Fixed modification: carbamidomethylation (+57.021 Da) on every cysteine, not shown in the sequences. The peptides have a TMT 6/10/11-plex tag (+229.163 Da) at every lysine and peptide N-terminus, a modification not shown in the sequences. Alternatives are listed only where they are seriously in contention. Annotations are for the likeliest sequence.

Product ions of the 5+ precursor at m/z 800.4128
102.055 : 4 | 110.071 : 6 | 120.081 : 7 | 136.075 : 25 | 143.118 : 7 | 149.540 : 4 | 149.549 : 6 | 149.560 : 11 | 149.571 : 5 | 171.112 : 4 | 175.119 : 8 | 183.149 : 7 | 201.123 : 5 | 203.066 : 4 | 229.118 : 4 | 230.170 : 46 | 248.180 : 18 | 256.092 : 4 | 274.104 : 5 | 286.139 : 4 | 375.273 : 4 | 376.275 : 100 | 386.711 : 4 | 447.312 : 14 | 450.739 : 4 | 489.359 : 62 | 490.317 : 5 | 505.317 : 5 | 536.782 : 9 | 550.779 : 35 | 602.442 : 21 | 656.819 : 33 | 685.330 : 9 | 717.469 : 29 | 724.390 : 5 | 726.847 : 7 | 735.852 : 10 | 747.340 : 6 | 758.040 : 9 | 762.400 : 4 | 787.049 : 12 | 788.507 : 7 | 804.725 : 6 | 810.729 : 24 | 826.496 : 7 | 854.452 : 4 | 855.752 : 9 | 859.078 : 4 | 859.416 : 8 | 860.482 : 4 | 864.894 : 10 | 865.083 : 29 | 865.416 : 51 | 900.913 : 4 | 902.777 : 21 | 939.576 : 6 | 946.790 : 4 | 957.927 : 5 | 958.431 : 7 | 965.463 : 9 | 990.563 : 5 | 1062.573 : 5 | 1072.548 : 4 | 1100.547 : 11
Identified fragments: 376.275 y1, 489.359 y2, 602.442 y3, 717.469 y4, 788.507 y5, 386.711 b4++, 450.739 b5++, 1100.547 b7, 550.779 b7++, 656.819 b9++, 685.330 b10++, 735.852 b11++, 726.847 b11-H2O++, 143.118 internal-GL-CO, 171.112 internal-GL, 201.123 internal-DL-CO, 229.118 internal-DL, 256.092 internal-DGT-H2O, 274.104 internal-DGT, 102.055 imm(E), 136.075 imm(Y), 230.170 whole tag
Leading candidate: QREEQAEPDGTEDADKSAYLM[Oxidation]GLNSADLLK
How sure: probable, 90%
Other contenders: none
Modifications: oxidation on M21; Monoisotopic mass: 3997.0195 Da; Share of listed intensity explained: 54%; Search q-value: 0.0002; Measured neutral mass: 3997.028 Da; Residues the ladder does not order: Q1-E4, A6-E7, P8-D9, E12-S25

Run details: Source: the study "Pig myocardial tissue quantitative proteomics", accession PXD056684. Source organism: Sus scrofa domesticus. Recorded for this sample: strain: Large White; material: myocardial tissue. The peptides result from digestion with trypsin. Instrument: Orbitrap Fusion (fragmentation by HCD).